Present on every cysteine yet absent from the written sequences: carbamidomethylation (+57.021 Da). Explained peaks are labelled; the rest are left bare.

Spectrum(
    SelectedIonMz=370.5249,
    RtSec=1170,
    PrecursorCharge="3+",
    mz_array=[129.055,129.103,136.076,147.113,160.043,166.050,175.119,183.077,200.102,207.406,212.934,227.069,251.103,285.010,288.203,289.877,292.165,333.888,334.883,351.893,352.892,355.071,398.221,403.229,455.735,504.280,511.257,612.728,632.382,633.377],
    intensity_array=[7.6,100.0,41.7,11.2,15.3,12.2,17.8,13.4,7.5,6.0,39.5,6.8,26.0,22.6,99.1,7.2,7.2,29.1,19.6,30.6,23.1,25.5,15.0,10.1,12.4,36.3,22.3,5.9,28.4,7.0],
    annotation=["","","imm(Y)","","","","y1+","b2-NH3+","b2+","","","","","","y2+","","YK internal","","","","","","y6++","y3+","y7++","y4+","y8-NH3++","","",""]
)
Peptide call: AQDYKTDLR
Estimated probability: 99%
Modified residues: none
Chemical formula: C47H76N14O17
Mass error: +1.4 ppm
Intensity explained: 40%
Cleavages seen: 6 of 8
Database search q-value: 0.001
Neutral mass: 1108.553 Da

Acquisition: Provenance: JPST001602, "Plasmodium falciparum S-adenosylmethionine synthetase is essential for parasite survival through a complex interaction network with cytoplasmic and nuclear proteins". Conditions of this sample: organism: Plasmodium falciparum; strain: NF54; extract: streptavidin pull-down of biotinylated proteins; method: nanoLC-MS/MS Orbitrap Exploris 480 DDA positive mode. Digest: trypsin. Fragmentation method: HCD.